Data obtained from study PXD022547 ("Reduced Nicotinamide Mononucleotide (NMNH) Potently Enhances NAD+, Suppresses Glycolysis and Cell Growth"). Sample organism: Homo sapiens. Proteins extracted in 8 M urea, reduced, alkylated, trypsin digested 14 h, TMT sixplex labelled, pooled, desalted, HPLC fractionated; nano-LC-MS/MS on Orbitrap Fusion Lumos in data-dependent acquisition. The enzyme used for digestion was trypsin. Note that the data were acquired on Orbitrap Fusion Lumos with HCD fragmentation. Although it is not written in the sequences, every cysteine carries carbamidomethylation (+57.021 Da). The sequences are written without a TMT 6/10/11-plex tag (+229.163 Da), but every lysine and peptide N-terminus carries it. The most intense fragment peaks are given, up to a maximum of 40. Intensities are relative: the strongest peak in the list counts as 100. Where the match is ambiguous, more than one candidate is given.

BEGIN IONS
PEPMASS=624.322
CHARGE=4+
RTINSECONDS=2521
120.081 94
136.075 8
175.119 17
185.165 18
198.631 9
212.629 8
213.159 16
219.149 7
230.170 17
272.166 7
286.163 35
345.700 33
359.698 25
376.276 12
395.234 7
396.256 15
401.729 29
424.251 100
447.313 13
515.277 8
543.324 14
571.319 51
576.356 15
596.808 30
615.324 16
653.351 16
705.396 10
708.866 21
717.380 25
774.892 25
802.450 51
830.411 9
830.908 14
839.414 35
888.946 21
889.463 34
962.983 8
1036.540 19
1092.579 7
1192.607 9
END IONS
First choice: GHFFVEDQIYCEKHAR [99%]
Calculated mass: 2493.2629 Da
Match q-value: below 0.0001
Protein match: PDZ and LIM domain protein 1 (PDLIM1, O00151)
Protein positions: 297-312
Taxon: Homo sapiens
Measured neutral mass: 2493.259 Da
Residues the ladder does not order: G1-H2, C11-A15
Peak identities:
120.081 → imm. F
136.075 → imm. Y
175.119 → y1
212.629 → b2^2+
230.170 → tag ion
286.163 → b3^2+
359.698 → b4^2+
396.256 → a2
424.251 → b2
515.277 → y6^2+
543.324 → a3
571.319 → b3
596.808 → y7^2+
653.351 → y8^2+
708.866 → y9-NH3^2+
717.380 → y9^2+
774.892 → y10^2+
830.411 → y11-H2O^2+
830.908 → y11-NH3^2+
839.414 → y11^2+
888.946 → y12^2+
1192.607 → y7